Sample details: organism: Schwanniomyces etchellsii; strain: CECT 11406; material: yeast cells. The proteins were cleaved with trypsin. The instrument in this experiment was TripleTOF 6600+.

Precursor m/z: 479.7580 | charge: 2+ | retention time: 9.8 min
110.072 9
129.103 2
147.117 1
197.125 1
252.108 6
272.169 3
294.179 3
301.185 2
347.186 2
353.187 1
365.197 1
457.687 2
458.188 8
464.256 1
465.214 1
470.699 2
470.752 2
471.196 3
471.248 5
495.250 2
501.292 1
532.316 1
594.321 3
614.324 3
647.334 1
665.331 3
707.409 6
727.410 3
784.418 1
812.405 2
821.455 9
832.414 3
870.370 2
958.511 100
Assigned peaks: immonium H at 110.07, y1-H2O at 129.10, b2 at 252.11, y2 at 294.18, b3-H2O at 347.19, b3 at 365.20, b4 at 464.26, parent-H2O++ at 470.75, parent-NH3++ at 471.25, y4 at 495.25, y5 at 594.32, b6-H2O at 647.33, b6 at 665.33, y6 at 707.41, b7 at 812.41, y7 at 821.46, parent at 958.51
Peptide call: HNLVSNFK (99%)
Mods: none | Chemical formula: C43H67N13O12 | Mass error: -1.8 ppm | Matched intensity: 80% | Bond coverage: 6 of 7 | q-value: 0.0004 | Residues the ladder does not order: S5-N6